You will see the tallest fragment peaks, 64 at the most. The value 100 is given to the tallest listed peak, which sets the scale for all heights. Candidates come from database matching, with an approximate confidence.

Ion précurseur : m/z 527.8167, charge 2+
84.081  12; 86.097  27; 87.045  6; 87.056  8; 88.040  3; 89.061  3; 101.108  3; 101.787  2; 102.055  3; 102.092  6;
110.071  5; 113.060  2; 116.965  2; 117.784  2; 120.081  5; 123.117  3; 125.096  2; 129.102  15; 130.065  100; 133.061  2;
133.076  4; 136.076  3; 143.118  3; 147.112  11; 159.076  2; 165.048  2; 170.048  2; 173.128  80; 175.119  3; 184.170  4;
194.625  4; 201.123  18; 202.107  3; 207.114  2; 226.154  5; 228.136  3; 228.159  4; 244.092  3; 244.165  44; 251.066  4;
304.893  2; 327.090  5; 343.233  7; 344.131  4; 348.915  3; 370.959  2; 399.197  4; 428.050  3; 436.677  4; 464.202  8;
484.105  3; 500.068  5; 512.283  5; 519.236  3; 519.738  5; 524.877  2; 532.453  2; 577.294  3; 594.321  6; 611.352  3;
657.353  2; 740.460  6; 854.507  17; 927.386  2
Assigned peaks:
  147.112 y1 +K
  244.165 y2 +P
  343.233 y3 +V
  740.460 y7
  854.507 y8 +N
  201.123 b2 +SL
  129.102 y1-18
  226.154 y2-18
  173.128 a2
  399.197 internal LNGN
  84.081 immonium K-17
  86.097 immonium L/I
  87.056 immonium N
  101.108 immonium K
Peptide call: SLNGNLLVPK (0.98)
Elemental formula: C47H83N13O14
Calculated mass: 1053.6182 Da
Precursor mass error: +0.6 ppm
Intensity explained: 50%
Bond coverage: 5 of 9
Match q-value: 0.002
Measured neutral mass: 1053.619 Da
Stretches of unproven order: S1-L2, G4-L7

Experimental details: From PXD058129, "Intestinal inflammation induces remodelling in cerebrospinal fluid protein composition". The sample originates from Mus musculus. Recorded for this sample: material: cerebrospinal fluid; extract: ENRICH-iST bead enrichment. Protease: trypsin. The spectra were recorded on Q Exactive.